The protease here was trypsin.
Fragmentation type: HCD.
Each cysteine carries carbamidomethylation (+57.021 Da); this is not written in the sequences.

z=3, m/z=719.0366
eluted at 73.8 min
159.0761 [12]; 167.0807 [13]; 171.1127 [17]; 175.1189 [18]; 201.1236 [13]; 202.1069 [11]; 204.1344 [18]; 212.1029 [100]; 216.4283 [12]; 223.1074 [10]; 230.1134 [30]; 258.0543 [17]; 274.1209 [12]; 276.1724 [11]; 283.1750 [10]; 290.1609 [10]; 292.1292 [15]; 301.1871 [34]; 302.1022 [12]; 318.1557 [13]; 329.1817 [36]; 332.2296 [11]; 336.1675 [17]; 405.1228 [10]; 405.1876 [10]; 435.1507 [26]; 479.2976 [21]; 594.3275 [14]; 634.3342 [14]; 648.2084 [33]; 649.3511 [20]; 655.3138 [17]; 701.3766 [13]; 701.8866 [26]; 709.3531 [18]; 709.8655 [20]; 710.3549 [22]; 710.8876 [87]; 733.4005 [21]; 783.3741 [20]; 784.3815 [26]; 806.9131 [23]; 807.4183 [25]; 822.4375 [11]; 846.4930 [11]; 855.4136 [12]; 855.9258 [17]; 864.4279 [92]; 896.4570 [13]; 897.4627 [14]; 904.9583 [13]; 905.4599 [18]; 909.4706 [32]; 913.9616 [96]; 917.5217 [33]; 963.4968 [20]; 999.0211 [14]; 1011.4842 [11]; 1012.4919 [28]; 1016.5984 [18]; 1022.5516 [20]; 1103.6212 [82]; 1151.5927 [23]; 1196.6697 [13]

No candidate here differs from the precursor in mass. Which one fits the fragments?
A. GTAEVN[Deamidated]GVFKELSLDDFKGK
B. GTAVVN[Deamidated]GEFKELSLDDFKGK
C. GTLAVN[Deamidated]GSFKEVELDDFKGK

The answer is B. Totals of matched b and y ions: 13 for A, 17 for B and 8 for C.

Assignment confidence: almost certain
Fragment ions: b3-H2O (212.1029), y16(2+) (913.9616), y15(2+) (864.4279), b4 (329.1817), a4 (301.1871), y8 (909.4706), b3 (230.1134), y14(2+) M+1 (807.4183), y10 (1151.5927), y14(2+) (806.9131), y4 (479.2976), y9 (1022.5516), y17(2+) (963.4968), y2 (204.1344), y6 (709.3531), y16-H2O(2+) M+1 (905.4599), AV internal (171.1127), y18(2+) (999.0211), y5 (594.3275), y16-H2O(2+) (904.9583), LS internal (201.1236), b2 (159.0761), y3 (332.2296), y7 (822.4375), FK internal (276.1724)